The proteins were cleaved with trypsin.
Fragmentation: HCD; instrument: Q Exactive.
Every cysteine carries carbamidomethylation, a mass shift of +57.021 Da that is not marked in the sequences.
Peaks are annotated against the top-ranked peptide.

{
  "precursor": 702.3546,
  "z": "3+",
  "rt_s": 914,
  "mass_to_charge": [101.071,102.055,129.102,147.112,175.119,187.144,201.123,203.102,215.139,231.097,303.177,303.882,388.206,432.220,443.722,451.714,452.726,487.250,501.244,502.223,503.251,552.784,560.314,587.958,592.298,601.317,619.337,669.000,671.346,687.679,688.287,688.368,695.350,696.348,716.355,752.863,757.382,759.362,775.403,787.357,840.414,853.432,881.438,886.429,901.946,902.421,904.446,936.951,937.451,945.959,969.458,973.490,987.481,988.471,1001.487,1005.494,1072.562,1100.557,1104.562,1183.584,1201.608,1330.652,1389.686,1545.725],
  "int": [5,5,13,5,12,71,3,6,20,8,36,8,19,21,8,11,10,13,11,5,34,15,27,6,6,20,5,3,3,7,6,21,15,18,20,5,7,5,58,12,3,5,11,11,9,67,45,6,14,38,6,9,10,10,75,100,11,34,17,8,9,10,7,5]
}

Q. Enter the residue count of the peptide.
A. It has 18 residues.

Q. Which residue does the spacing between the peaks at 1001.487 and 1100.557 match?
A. The separation is 99.070, consistent with valine (V) at residue mass 99.068.

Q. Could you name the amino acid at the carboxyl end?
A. Arginine [R].

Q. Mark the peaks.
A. 175.119 (y1 +R); 303.177 (y2 +Q); 432.220 (y3 +E); 560.314 (y4 +K); 688.368 (y5 +Q); 775.403 (y6 +S); 388.206 (y6 2+); 904.446 (y7 +E); 452.726 (y7 2+); 1005.494 (y8 +T); 503.251 (y8 2+); 1104.562 (y9 +V); 552.784 (y9 2+); 1389.686 (y12 +GEV); 695.350 (y12 2+); 752.863 (y13 2+ +N[Deamidated]); 881.438 (y15 2+ +TR); 587.958 (y15 3+); 945.959 (y16 2+ +E); 215.139 (b2 +TI); 716.355 (b6); 902.421 (b8 +GE); 451.714 (b8 2+); 1001.487 (b9 +V); 501.244 (b9 2+); 1100.557 (b10 +V); 1201.608 (b11 +T); 1330.652 (b12 +E); 1545.725 (b14 +SQ); 901.946 (b16 2+ +KE); 671.346 (y5-NH3); 886.429 (y7-H2O); 443.722 (y7-H2O 2+); 987.481 (y8-H2O); 988.471 (y8-NH3); 936.951 (y16-H2O 2+); 937.451 (y16-NH3 2+); 1183.584 (b11-H2O); 592.298 (b11-H2O 2+); 187.144 (a2); 973.490 (a9); 1072.562 (a10); 696.348 (parent-H2O 3+); 201.123 (int. VT); 203.102 (int. ET-CO); 231.097 (int. ET); 502.223 (int. ETRN[Deamidated]); 101.071 (imm Q); 102.055 (imm E)

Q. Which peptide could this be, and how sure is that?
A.
1. TIETRN[Deamidated]GEVVTESQKEQR (high, 99%)